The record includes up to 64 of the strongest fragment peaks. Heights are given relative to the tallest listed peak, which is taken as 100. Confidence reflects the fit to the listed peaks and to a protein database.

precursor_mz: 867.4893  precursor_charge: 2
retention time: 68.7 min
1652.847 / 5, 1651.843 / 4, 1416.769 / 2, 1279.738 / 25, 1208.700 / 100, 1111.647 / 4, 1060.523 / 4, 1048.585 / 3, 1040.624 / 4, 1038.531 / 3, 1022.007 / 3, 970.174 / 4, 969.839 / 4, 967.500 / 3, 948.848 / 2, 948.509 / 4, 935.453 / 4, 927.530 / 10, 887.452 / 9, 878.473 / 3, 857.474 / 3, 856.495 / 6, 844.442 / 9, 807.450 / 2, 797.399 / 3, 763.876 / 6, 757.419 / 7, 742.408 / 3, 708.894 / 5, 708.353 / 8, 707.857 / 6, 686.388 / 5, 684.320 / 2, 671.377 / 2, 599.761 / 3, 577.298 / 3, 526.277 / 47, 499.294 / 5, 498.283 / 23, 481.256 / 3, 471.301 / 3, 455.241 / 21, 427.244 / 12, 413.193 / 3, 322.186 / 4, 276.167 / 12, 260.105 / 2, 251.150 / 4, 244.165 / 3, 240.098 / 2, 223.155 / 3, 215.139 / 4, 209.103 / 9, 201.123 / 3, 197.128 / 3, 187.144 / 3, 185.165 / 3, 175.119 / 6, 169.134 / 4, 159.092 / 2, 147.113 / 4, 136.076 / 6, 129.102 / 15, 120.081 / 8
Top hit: GFLHAPALAVAPAIETR
Estimated probability: 0.99
Precursor mass error: +0.9 ppm
Intensity explained: 64%
Bond coverage: 10 of 16
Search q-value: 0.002
From protein: Uncharacterized protein (A0A7M7IQC2)
Taxon: Nasonia vitripennis
Residues the ladder does not order: G1-L3, A7-L8, P12-E15
Labelled peaks: 175.12 y1; 276.17 y2; 686.39 y6; 757.42 y7; 856.50 y8; 927.53 y9; 1111.65 y11; 1208.70 y12; 1279.74 y13; 708.89 y14++; 455.24 b4; 526.28 b5; 807.45 b8; 1048.59 b11; 427.24 a4; 498.28 a5; 209.10 int HA; 223.16 int LH-CO; 251.15 int LH; 322.19 int LHA; 120.08 Imm-F

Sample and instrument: The sample comes from Nasonia vitripennis. The proteins underwent trypsin digestion. Acquisition was done on Q Exactive HF.